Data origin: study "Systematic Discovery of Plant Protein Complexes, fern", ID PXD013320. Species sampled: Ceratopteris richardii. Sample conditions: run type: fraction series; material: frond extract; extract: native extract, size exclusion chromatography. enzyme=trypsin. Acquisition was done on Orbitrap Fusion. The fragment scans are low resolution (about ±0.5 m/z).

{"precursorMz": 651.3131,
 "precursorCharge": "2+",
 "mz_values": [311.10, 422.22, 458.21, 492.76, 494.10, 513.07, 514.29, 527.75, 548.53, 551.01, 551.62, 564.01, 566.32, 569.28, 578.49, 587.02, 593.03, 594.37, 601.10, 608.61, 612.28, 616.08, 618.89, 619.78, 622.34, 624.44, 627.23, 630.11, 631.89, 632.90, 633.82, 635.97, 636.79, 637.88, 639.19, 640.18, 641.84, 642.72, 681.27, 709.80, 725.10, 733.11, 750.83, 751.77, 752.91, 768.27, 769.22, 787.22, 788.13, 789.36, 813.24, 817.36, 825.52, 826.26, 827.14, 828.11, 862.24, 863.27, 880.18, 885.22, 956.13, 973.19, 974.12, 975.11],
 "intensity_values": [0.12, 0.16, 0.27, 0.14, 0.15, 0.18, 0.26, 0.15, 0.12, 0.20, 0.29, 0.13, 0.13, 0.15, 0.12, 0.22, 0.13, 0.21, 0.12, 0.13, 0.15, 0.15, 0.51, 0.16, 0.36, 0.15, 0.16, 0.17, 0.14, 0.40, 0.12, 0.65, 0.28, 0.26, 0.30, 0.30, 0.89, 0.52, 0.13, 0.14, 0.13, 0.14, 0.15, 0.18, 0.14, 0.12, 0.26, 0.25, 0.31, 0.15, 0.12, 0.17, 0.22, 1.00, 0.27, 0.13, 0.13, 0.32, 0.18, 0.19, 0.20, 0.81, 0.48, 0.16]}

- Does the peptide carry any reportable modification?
  Yes. Mods: oxidation on M11.

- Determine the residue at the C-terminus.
  K (lysine).

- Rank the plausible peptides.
  GASIFGFAEGM(ox)AK
Conf.: 0.99

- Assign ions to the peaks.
  311.10 = b4-H2O | 422.22 = y4 | 458.21 = b5-H2O | 551.01 = y5 | 622.34 = y6 | 641.84 = precursor-H2O 2+ | 769.22 = y7 | 826.26 = y8 | 827.14 = y8 iso1 | 862.24 = b9-H2O | 880.18 = b9 | 973.19 = y9 | 974.12 = y9 iso1

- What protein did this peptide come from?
  Uncharacterized protein (KP509_02G062000, A0A8T2V9J3), residues 241 to 253.

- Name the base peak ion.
  For m/z 826.26, the assignment is y8: the last 8 residues (GFAEGMAK), charge 1+.